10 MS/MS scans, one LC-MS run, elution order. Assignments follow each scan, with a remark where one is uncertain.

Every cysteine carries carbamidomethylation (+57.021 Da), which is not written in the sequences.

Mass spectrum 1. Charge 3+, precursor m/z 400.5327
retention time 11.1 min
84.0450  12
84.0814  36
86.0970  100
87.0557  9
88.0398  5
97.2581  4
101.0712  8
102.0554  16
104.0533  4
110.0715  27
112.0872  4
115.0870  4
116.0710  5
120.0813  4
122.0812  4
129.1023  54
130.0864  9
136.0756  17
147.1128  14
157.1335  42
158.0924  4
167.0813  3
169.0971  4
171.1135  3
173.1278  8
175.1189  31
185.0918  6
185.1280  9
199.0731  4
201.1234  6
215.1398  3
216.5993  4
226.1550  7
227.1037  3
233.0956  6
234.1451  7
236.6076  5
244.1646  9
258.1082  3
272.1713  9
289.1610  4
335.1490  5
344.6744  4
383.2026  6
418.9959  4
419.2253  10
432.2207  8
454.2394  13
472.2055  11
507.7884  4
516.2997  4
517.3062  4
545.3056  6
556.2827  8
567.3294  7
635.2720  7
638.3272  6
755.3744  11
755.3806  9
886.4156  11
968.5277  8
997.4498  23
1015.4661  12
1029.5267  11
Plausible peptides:
#1 AIEMAQHGQSK, probability 50%
#2 ALEMAQHGQSK, probability 50%
These differ only by I and L, which have the same mass.
Annotated peaks, taking the likeliest candidate:
84.0450  12 "imm. E-H2O"
84.0814  36 "imm. K-NH3"
86.0970  100 "imm. L/I"
87.0557  9 "?"
88.0398  5 "?"
97.2581  4 "?"
101.0712  8 "imm. Q"
102.0554  16 "imm. E"
104.0533  4 "imm. M"
110.0715  27 "imm. H"
112.0872  4 "?"
115.0870  4 "?"
116.0710  5 "?"
120.0813  4 "?"
122.0812  4 "?"
129.1023  54 "y1-H2O"
130.0864  9 "y1-NH3"
136.0756  17 "?"
147.1128  14 "y1"
157.1335  42 "a2"
158.0924  4 "?"
167.0813  3 "?"
169.0971  4 "?"
171.1135  3 "?"
173.1278  8 "?"
175.1189  31 "?"
185.0918  6 "?"
185.1280  9 "b2"
199.0731  4 "?"
201.1234  6 "?"
215.1398  3 "?"
216.5993  4 "?"
226.1550  7 "?"
227.1037  3 "?"
233.0956  6 "?"
234.1451  7 "y2"
236.6076  5 "?"
244.1646  9 "?"
258.1082  3 "?"
272.1713  9 "?"
289.1610  4 "?"
335.1490  5 "?"
344.6744  4 "?"
383.2026  6 "?"
418.9959  4 "?"
419.2253  10 "y4"
432.2207  8 "?"
454.2394  13 "?"
472.2055  11 "?"
507.7884  4 "?"
516.2997  4 "?"
517.3062  4 "?"
545.3056  6 "?"
556.2827  8 "y5"
567.3294  7 "?"
635.2720  7 "?"
638.3272  6 "?"
755.3744  11 "?"
755.3806  9 "y7"
886.4156  11 "y8"
968.5277  8 "?"
997.4498  23 "y9-H2O"
1015.4661  12 "y9"
1029.5267  11 "?"

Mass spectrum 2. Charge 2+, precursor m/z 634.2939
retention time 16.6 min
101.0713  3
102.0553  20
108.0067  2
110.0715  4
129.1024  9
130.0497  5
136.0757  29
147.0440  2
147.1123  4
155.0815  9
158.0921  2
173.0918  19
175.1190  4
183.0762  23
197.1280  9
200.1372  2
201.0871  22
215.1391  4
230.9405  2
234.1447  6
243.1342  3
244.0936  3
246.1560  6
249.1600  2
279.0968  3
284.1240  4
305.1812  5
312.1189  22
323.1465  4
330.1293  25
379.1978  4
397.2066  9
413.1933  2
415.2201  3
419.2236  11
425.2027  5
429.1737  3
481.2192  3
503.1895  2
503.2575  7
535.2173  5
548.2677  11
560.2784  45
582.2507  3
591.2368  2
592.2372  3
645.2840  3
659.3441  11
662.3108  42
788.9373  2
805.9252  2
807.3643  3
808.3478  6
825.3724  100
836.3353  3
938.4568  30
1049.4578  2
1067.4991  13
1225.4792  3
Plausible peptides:
#1 EAEIYNENASK, probability 99%
Modified residues: none; Mass error: +0.3 ppm; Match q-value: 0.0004
Annotated peaks:
101.0713  3 "?"
102.0553  20 "a1"
108.0067  2 "?"
110.0715  4 "?"
129.1024  9 "y1-H2O"
130.0497  5 "?"
136.0757  29 "imm. Y"
147.0440  2 "?"
147.1123  4 "y1"
155.0815  9 "?"
158.0921  2 "?"
173.0918  19 "a2"
175.1190  4 "?"
183.0762  23 "b2-H2O"
197.1280  9 "?"
200.1372  2 "?"
201.0871  22 "b2"
215.1391  4 "internal EI-CO"
230.9405  2 "?"
234.1447  6 "y2"
243.1342  3 "internal EI"
244.0936  3 "internal NE"
246.1560  6 "?"
249.1600  2 "?"
279.0968  3 "?"
284.1240  4 "?"
305.1812  5 "y3"
312.1189  22 "b3-H2O"
323.1465  4 "y6-NH3^2"
330.1293  25 "b3"
379.1978  4 "?"
397.2066  9 "?"
413.1933  2 "y7^2"
415.2201  3 "?"
419.2236  11 "y4"
425.2027  5 "b4-H2O"
429.1737  3 "internal NENA"
481.2192  3 "?"
503.1895  2 "?"
503.2575  7 "?"
535.2173  5 "?"
548.2677  11 "y5"
560.2784  45 "?"
582.2507  3 "?"
591.2368  2 "?"
592.2372  3 "?"
645.2840  3 "y6-NH3"
659.3441  11 "?"
662.3108  42 "y6"
788.9373  2 "?"
805.9252  2 "?"
807.3643  3 "y7-H2O"
808.3478  6 "y7-NH3"
825.3724  100 "y7"
836.3353  3 "?"
938.4568  30 "y8"
1049.4578  2 "?"
1067.4991  13 "y9"
1225.4792  3 "?"

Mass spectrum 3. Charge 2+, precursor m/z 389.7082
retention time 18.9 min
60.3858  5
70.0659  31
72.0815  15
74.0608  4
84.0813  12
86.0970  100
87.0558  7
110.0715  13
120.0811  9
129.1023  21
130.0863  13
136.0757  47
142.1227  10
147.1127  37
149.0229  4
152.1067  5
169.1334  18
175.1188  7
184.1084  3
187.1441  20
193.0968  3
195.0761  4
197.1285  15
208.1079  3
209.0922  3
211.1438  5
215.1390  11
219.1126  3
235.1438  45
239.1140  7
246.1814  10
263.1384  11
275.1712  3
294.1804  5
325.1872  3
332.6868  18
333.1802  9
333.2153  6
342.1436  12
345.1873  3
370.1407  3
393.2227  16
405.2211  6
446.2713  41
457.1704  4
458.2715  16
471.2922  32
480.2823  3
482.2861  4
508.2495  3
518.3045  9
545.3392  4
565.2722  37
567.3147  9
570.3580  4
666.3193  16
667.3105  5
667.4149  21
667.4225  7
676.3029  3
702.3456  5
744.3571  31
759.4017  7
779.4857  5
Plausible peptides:
#1 NPSFSVK, probability 99%
Modified residues: none; Mass error: -0.3 ppm; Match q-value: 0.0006
Annotated peaks:
60.3858  5 "?"
70.0659  31 "imm. P"
72.0815  15 "imm. V"
74.0608  4 "?"
84.0813  12 "imm. K-NH3"
86.0970  100 "?"
87.0558  7 "a1"
110.0715  13 "?"
120.0811  9 "imm. F"
129.1023  21 "y1-H2O"
130.0863  13 "y1-NH3"
136.0757  47 "?"
142.1227  10 "?"
147.1127  37 "y1"
149.0229  4 "?"
152.1067  5 "?"
169.1334  18 "?"
175.1188  7 "?"
184.1084  3 "a2"
187.1441  20 "?"
193.0968  3 "?"
195.0761  4 "b2-NH3"
197.1285  15 "?"
208.1079  3 "?"
209.0922  3 "?"
211.1438  5 "?"
215.1390  11 "?"
219.1126  3 "?"
235.1438  45 "?"
239.1140  7 "?"
246.1814  10 "y2"
263.1384  11 "?"
275.1712  3 "?"
294.1804  5 "?"
325.1872  3 "?"
332.6868  18 "y6^2"
333.1802  9 "?"
333.2153  6 "y3"
342.1436  12 "?"
345.1873  3 "?"
370.1407  3 "?"
393.2227  16 "?"
405.2211  6 "?"
446.2713  41 "?"
457.1704  4 "?"
458.2715  16 "?"
471.2922  32 "?"
480.2823  3 "y4"
482.2861  4 "?"
508.2495  3 "?"
518.3045  9 "?"
545.3392  4 "?"
565.2722  37 "?"
567.3147  9 "y5"
570.3580  4 "?"
666.3193  16 "?"
667.3105  5 "?"
667.4149  21 "?"
667.4225  7 "?"
676.3029  3 "?"
702.3456  5 "?"
744.3571  31 "?"
759.4017  7 "?"
779.4857  5 "?"

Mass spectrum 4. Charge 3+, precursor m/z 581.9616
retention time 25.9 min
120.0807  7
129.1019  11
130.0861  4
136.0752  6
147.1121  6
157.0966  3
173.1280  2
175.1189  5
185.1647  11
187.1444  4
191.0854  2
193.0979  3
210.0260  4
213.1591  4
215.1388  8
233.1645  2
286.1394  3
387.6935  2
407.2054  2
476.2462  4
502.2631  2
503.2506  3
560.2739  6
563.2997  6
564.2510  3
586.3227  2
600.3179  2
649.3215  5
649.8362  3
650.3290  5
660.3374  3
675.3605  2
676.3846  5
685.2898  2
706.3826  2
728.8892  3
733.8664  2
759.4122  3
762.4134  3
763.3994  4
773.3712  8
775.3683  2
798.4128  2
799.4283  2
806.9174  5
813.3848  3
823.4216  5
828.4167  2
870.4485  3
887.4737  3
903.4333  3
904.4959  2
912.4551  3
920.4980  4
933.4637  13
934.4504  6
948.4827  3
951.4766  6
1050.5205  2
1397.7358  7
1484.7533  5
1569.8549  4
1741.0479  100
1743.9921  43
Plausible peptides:
#1 MSNLVTSVVKHDEER, probability 90%
Modified residues: none; Mass error: +0.5 ppm; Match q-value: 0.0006
Annotated peaks:
120.0807  7 "?"
129.1019  11 "?"
130.0861  4 "?"
136.0752  6 "?"
147.1121  6 "?"
157.0966  3 "?"
173.1280  2 "?"
175.1189  5 "y1"
185.1647  11 "?"
187.1444  4 "?"
191.0854  2 "a2"
193.0979  3 "?"
210.0260  4 "?"
213.1591  4 "?"
215.1388  8 "?"
233.1645  2 "?"
286.1394  3 "?"
387.6935  2 "?"
407.2054  2 "?"
476.2462  4 "?"
502.2631  2 "?"
503.2506  3 "?"
560.2739  6 "?"
563.2997  6 "?"
564.2510  3 "?"
586.3227  2 "?"
600.3179  2 "?"
649.3215  5 "?"
649.8362  3 "y11^2"
650.3290  5 "?"
660.3374  3 "?"
675.3605  2 "?"
676.3846  5 "?"
685.2898  2 "y5"
706.3826  2 "y12^2"
728.8892  3 "?"
733.8664  2 "?"
759.4122  3 "?"
762.4134  3 "?"
763.3994  4 "y13^2"
773.3712  8 "?"
775.3683  2 "?"
798.4128  2 "?"
799.4283  2 "?"
806.9174  5 "y14^2"
813.3848  3 "y6"
823.4216  5 "?"
828.4167  2 "?"
870.4485  3 "?"
887.4737  3 "?"
903.4333  3 "?"
904.4959  2 "?"
912.4551  3 "y7"
920.4980  4 "?"
933.4637  13 "?"
934.4504  6 "?"
948.4827  3 "?"
951.4766  6 "?"
1050.5205  2 "?"
1397.7358  7 "?"
1484.7533  5 "?"
1569.8549  4 "?"
1741.0479  100 "?"
1743.9921  43 "?"

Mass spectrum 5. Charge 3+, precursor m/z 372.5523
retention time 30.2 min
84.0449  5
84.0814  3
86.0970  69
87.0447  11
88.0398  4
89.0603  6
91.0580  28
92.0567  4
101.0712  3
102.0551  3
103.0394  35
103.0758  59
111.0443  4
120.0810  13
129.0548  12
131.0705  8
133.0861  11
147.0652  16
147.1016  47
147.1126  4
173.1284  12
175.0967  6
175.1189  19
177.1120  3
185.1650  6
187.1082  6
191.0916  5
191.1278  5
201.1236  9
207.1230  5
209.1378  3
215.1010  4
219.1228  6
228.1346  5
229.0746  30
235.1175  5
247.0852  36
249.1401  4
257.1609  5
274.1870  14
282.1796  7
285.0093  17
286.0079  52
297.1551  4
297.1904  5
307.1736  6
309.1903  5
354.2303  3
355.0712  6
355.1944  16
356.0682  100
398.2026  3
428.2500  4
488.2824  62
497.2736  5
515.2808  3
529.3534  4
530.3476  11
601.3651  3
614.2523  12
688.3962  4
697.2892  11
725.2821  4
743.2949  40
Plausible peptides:
#1 VTVQSLDVVR, probability 99%
Modified residues: none; Mass error: +0.4 ppm; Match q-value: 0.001
Annotated peaks:
84.0449  5 "imm. Q-NH3"
84.0814  3 "?"
86.0970  69 "imm. L/I"
87.0447  11 "?"
88.0398  4 "imm. D"
89.0603  6 "?"
91.0580  28 "?"
92.0567  4 "?"
101.0712  3 "imm. Q"
102.0551  3 "?"
103.0394  35 "?"
103.0758  59 "?"
111.0443  4 "?"
120.0810  13 "?"
129.0548  12 "?"
131.0705  8 "?"
133.0861  11 "?"
147.0652  16 "?"
147.1016  47 "?"
147.1126  4 "?"
173.1284  12 "a2"
175.0967  6 "?"
175.1189  19 "y1"
177.1120  3 "?"
185.1650  6 "?"
187.1082  6 "?"
191.0916  5 "?"
191.1278  5 "?"
201.1236  9 "b2"
207.1230  5 "?"
209.1378  3 "?"
215.1010  4 "?"
219.1228  6 "?"
228.1346  5 "?"
229.0746  30 "?"
235.1175  5 "?"
247.0852  36 "?"
249.1401  4 "?"
257.1609  5 "y2-NH3"
274.1870  14 "y2"
282.1796  7 "b3-H2O"
285.0093  17 "?"
286.0079  52 "?"
297.1551  4 "?"
297.1904  5 "?"
307.1736  6 "?"
309.1903  5 "?"
354.2303  3 "?"
355.0712  6 "?"
355.1944  16 "?"
356.0682  100 "?"
398.2026  3 "?"
428.2500  4 "b4"
488.2824  62 "y4"
497.2736  5 "b5-H2O"
515.2808  3 "b5"
529.3534  4 "?"
530.3476  11 "?"
601.3651  3 "y5"
614.2523  12 "?"
688.3962  4 "y6"
697.2892  11 "?"
725.2821  4 "?"
743.2949  40 "?"

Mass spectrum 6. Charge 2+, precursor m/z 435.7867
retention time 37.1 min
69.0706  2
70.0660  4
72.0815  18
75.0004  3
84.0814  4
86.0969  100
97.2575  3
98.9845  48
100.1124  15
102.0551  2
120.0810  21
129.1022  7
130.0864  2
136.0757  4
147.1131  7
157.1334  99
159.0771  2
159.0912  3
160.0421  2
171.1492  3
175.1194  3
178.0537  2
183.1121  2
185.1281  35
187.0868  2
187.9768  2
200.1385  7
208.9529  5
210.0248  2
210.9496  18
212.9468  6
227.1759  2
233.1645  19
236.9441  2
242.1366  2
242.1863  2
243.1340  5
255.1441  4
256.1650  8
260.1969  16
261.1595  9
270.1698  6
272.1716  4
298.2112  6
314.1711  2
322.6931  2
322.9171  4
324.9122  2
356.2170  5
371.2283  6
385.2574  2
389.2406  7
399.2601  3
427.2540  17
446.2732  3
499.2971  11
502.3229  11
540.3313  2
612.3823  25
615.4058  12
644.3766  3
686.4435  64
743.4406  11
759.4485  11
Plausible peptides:
#1 AIALIELK, probability 99%
Modified residues: none; Mass error: +0.3 ppm; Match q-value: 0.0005
Annotated peaks:
69.0706  2 "?"
70.0660  4 "?"
72.0815  18 "?"
75.0004  3 "?"
84.0814  4 "imm. K-NH3"
86.0969  100 "imm. L/I"
97.2575  3 "?"
98.9845  48 "?"
100.1124  15 "?"
102.0551  2 "imm. E"
120.0810  21 "?"
129.1022  7 "y1-H2O"
130.0864  2 "y1-NH3"
136.0757  4 "?"
147.1131  7 "y1"
157.1334  99 "a2"
159.0771  2 "?"
159.0912  3 "?"
160.0421  2 "?"
171.1492  3 "?"
175.1194  3 "?"
178.0537  2 "?"
183.1121  2 "?"
185.1281  35 "b2"
187.0868  2 "?"
187.9768  2 "?"
200.1385  7 "?"
208.9529  5 "?"
210.0248  2 "?"
210.9496  18 "?"
212.9468  6 "?"
227.1759  2 "internal LI"
233.1645  19 "?"
236.9441  2 "?"
242.1366  2 "?"
242.1863  2 "y2-H2O"
243.1340  5 "internal IE"
255.1441  4 "?"
256.1650  8 "b3"
260.1969  16 "y2"
261.1595  9 "?"
270.1698  6 "?"
272.1716  4 "?"
298.2112  6 "internal IAL"
314.1711  2 "?"
322.6931  2 "?"
322.9171  4 "?"
324.9122  2 "?"
356.2170  5 "internal LIE"
371.2283  6 "y3-H2O"
385.2574  2 "?"
389.2406  7 "y3"
399.2601  3 "?"
427.2540  17 "internal ALIE"
446.2732  3 "?"
499.2971  11 "?"
502.3229  11 "y4"
540.3313  2 "?"
612.3823  25 "?"
615.4058  12 "y5"
644.3766  3 "?"
686.4435  64 "y6"
743.4406  11 "?"
759.4485  11 "?"

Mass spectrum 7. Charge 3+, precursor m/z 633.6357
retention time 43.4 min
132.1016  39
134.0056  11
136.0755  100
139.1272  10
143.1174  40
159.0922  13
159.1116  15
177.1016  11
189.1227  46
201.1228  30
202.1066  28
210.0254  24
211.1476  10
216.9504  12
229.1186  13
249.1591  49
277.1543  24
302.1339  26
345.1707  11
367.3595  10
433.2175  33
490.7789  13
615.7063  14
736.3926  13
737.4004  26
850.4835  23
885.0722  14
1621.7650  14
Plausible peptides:
#1 YLSTGVFGEEHFSQGAGI, probability 60%
Annotated peaks:
132.1016  39 "y1"
134.0056  11 "?"
136.0755  100 "imm. Y"
139.1272  10 "?"
143.1174  40 "?"
159.0922  13 "?"
159.1116  15 "?"
177.1016  11 "?"
189.1227  46 "y2"
201.1228  30 "?"
202.1066  28 "?"
210.0254  24 "?"
211.1476  10 "?"
216.9504  12 "?"
229.1186  13 "?"
249.1591  49 "a2"
277.1543  24 "b2"
302.1339  26 "?"
345.1707  11 "?"
367.3595  10 "?"
433.2175  33 "?"
490.7789  13 "?"
615.7063  14 "?"
736.3926  13 "?"
737.4004  26 "?"
850.4835  23 "?"
885.0722  14 "?"
1621.7650  14 "?"

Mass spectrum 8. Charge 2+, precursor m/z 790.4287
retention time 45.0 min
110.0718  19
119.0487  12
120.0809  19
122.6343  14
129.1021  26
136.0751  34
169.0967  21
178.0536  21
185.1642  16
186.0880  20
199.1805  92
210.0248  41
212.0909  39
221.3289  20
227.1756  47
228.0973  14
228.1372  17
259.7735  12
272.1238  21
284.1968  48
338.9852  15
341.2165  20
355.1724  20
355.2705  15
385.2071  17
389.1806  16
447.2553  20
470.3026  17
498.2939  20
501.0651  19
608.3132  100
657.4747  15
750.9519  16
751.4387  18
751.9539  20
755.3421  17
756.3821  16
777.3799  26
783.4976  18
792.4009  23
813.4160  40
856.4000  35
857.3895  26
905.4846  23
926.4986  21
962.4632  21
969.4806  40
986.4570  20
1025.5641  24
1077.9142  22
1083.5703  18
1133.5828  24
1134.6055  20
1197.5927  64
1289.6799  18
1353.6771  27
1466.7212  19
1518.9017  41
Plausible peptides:
#1 LIGVDILTM(+15.99)PGVAGHA, probability 99%
Modified residues: oxidation on M9; Mass error: -0.7 ppm; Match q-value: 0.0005
Annotated peaks:
110.0718  19 "imm. H"
119.0487  12 "?"
120.0809  19 "?"
122.6343  14 "?"
129.1021  26 "?"
136.0751  34 "?"
169.0967  21 "?"
178.0536  21 "?"
185.1642  16 "?"
186.0880  20 "?"
199.1805  92 "a2"
210.0248  41 "?"
212.0909  39 "?"
221.3289  20 "?"
227.1756  47 "b2"
228.0973  14 "?"
228.1372  17 "?"
259.7735  12 "?"
272.1238  21 "internal GVD"
284.1968  48 "b3"
338.9852  15 "?"
341.2165  20 "?"
355.1724  20 "y4"
355.2705  15 "?"
385.2071  17 "internal IGVD"
389.1806  16 "?"
447.2553  20 "?"
470.3026  17 "?"
498.2939  20 "b5"
501.0651  19 "?"
608.3132  100 "y7"
657.4747  15 "?"
750.9519  16 "?"
751.4387  18 "?"
751.9539  20 "?"
755.3421  17 "y8"
756.3821  16 "?"
777.3799  26 "?"
783.4976  18 "?"
792.4009  23 "y9-CH4SO"
813.4160  40 "?"
856.4000  35 "y9"
857.3895  26 "?"
905.4846  23 "y10-CH4SO"
926.4986  21 "?"
962.4632  21 "?"
969.4806  40 "y10"
986.4570  20 "?"
1025.5641  24 "?"
1077.9142  22 "?"
1083.5703  18 "?"
1133.5828  24 "?"
1134.6055  20 "?"
1197.5927  64 "y12"
1289.6799  18 "y14-CH4SO"
1353.6771  27 "y14"
1466.7212  19 "?"
1518.9017  41 "?"

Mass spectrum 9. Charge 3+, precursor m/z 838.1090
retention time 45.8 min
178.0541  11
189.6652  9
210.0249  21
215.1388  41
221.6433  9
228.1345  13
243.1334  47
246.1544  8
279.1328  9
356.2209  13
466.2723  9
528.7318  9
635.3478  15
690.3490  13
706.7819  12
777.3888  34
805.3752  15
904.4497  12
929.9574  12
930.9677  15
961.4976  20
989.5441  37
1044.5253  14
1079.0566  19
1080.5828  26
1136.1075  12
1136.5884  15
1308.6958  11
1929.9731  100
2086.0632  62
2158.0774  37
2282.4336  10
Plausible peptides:
#1 ELLAGVATNTAYLDGLM(+15.99)KPYLSR, probability 90%
Modified residues: oxidation on M17; Mass error: +0.3 ppm; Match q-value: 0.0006
Annotated peaks:
178.0541  11 "?"
189.6652  9 "?"
210.0249  21 "?"
215.1388  41 "a2"
221.6433  9 "?"
228.1345  13 "internal AGV"
243.1334  47 "b2"
246.1544  8 "?"
279.1328  9 "?"
356.2209  13 "b3"
466.2723  9 "b5-H2O"
528.7318  9 "?"
635.3478  15 "y5"
690.3490  13 "?"
706.7819  12 "?"
777.3888  34 "?"
805.3752  15 "?"
904.4497  12 "?"
929.9574  12 "y16^2"
930.9677  15 "b18-NH3^2"
961.4976  20 "?"
989.5441  37 "?"
1044.5253  14 "?"
1079.0566  19 "y20^2"
1080.5828  26 "y9"
1136.1075  12 "?"
1136.5884  15 "?"
1308.6958  11 "y11"
1929.9731  100 "y17"
2086.0632  62 "y19"
2158.0774  37 "?"
2282.4336  10 "?"

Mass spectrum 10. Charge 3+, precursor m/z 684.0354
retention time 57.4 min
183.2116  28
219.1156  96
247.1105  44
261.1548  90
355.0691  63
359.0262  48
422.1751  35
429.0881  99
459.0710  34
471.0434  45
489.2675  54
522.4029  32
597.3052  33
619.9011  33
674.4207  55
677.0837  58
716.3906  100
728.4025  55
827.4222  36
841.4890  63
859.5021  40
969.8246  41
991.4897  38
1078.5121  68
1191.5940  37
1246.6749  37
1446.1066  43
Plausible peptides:
#1 M(+15.99)VSLLSVLLSM(+15.99)QGAVDINK, probability 90%
Modified residues: oxidation on M1 and oxidation on M11; Mass error: -0.3 ppm; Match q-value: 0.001
Annotated peaks:
183.2116  28 "?"
219.1156  96 "a2"
247.1105  44 "b2"
261.1548  90 "y2"
355.0691  63 "?"
359.0262  48 "?"
422.1751  35 "?"
429.0881  99 "?"
459.0710  34 "?"
471.0434  45 "?"
489.2675  54 "y4"
522.4029  32 "?"
597.3052  33 "?"
619.9011  33 "?"
674.4207  55 "?"
677.0837  58 "?"
716.3906  100 "y7"
728.4025  55 "b7-H2O"
827.4222  36 "y8-NH3"
841.4890  63 "b8-H2O"
859.5021  40 "b8"
969.8246  41 "?"
991.4897  38 "y9"
1078.5121  68 "y10"
1191.5940  37 "y11"
1246.6749  37 "?"
1446.1066  43 "?"

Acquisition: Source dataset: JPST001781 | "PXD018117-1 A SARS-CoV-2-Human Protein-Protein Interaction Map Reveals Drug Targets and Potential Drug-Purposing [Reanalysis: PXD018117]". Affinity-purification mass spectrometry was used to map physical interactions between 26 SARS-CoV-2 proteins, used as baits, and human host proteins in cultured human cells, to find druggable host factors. Protease for the digest: trypsin. The measurements were made on Q Exactive Plus.